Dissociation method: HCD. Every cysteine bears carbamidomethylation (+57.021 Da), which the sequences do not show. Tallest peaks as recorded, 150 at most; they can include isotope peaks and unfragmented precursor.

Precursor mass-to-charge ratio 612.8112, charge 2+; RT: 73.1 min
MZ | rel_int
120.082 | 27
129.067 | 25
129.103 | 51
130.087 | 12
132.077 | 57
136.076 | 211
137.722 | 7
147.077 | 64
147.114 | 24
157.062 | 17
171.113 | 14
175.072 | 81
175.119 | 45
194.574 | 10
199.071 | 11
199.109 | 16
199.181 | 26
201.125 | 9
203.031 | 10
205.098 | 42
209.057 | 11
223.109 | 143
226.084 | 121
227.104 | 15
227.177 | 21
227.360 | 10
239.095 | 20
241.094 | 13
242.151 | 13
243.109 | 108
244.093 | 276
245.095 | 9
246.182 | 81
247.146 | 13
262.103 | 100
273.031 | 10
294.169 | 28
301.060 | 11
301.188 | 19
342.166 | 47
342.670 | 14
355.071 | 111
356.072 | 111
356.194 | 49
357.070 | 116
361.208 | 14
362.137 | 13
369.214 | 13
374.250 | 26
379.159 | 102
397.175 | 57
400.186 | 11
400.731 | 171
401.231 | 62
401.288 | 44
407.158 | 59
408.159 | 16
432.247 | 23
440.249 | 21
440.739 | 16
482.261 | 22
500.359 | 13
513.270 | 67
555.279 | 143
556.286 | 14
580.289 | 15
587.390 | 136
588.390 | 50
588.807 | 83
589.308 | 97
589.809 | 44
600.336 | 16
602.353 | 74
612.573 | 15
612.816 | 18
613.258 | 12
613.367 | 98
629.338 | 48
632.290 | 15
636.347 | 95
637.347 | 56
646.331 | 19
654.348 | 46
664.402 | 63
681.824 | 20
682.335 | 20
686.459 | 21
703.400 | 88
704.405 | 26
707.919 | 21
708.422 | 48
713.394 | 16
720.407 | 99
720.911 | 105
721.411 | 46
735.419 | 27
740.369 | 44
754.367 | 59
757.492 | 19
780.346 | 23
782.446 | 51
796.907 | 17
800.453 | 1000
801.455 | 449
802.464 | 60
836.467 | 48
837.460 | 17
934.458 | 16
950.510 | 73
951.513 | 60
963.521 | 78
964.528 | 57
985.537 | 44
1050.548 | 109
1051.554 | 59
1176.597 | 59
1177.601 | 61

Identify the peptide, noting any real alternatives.
1) SSSYPTGLADVK [0.99]

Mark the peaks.
129.10: y1-18, 130.09: y1-17, 136.08: immonium Y, 147.08: a2, 147.11: y1, 157.06: b2-18, 171.11: internal GL, 175.07: b2, 199.11: internal PT, 242.15: internal GLA, 244.09: b3-18, 245.10: b3-18 iso1, 246.18: y2, 262.10: b3, 361.21: y3, 369.21: internal PTGL, 400.73: y8^2+, 401.23: y8^2+ iso1, 407.16: b4-18, 408.16: b4-18 iso1, 432.25: y4, 440.25: internal PTGLA, 482.26: y9^2+, 555.28: internal PTGLAD, 556.29: internal PTGLAD iso1, 602.35: y6, 703.40: y7, 704.41: y7 iso1, 782.45: y8-18, 800.45: y8, 801.46: y8 iso1, 802.46: y8 iso2, 963.52: y9, 964.53: y9 iso1, 1050.55: y10, 1051.55: y10 iso1